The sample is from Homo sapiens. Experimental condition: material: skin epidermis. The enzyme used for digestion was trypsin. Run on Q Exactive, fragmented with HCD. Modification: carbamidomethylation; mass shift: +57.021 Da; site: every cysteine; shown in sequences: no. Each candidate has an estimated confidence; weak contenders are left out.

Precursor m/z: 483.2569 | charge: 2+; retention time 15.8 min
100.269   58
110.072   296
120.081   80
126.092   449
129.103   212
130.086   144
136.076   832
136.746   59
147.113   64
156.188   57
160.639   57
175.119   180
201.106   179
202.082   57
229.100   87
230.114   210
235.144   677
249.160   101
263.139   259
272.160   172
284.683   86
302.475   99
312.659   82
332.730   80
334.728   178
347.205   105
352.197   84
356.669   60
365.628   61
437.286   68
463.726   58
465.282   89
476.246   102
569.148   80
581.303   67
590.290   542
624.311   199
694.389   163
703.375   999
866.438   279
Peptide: VYINEATR
Probability correct: 0.99
Elemental formula: C42H68N12O14 | Mass error: +1.5 ppm | Protein: Epiplakin (EPPK1, P58107) | Species: Homo sapiens | Precursor neutral mass: 964.499 Da | Termini: one end was not made by the enzyme
Fragment matches: 703.375 y6; 136.076 immonium Y; 235.144 a2; 590.290 y5; 866.438 y7; 263.139 b2; 230.114 y4-NH3++; 175.119 y1; 347.205 y3; 476.246 y4